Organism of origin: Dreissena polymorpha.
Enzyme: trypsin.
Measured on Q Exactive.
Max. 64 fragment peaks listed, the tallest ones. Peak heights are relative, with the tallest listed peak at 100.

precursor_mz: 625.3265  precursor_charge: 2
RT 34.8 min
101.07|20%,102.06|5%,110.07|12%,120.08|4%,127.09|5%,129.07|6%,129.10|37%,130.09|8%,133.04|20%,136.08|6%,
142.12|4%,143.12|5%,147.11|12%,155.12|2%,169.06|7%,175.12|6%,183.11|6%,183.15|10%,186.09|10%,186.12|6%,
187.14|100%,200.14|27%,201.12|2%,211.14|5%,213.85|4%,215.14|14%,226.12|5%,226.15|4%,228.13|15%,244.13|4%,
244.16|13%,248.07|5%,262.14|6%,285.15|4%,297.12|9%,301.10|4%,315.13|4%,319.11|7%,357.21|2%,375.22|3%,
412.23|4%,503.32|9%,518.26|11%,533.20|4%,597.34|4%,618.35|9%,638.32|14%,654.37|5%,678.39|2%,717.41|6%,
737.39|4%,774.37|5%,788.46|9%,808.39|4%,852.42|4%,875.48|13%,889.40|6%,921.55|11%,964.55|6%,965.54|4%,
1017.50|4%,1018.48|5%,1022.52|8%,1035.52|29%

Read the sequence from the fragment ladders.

The precursor is at m/z 625.3265, its charge is 2+, and its neutral mass is 1248.638 Da.

Reading from the C-terminal end, the y series starts at water plus a proton (19.018):
y1 147.11: +128.09 = K
y2 262.14: +115.03 = D
y3 375.22: +113.08 = L/I
y4 503.32: +128.10 = K
y5 618.35: +115.03 = D
y6 717.41: +99.06 = V
y7 788.46: +71.05 = A
y8 875.48: +87.02 = S
y9 1035.52: +160.04 = C(+57.02)
MH+ exceeds the last y ion by 214.13, corresponding to a gap that may be L/I + T (this step gives no order)

These singly charged ions give only part of the sequence: [214.13 Da]C(cam)SAVDKLDK. I and L are not distinguished.

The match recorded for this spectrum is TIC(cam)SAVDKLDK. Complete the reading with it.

214.13 Da is TI, whose residues add up to 214.132.
Whole peptide: calculated 1248.638 Da, measured 1248.638.

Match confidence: secure
Fragment assignments:
| m/z | ion |
|---|---|
| 147.11 | y1 |
| 262.14 | y2 |
| 375.22 | y3 |
| 503.32 | y4 |
| 618.35 | y5 |
| 717.41 | y6 |
| 788.46 | y7 |
| 875.48 | y8 |
| 1035.52 | y9 |
| 518.26 | y9²⁺ |
| 215.14 | b2 |
| 129.10 | y1-H2O |
| 130.09 | y1-NH3 |
| 244.13 | y2-H2O |
| 357.21 | y3-H2O |
| 1017.50 | y9-H2O |
| 1018.48 | y9-NH3 |
| 187.14 | a2 |
| 248.07 | internal-C(cam)S |
| 301.10 | internal-C(cam)SA-H2O |
| 319.11 | internal-C(cam)SA |
| 133.04 | imm(C(cam)) |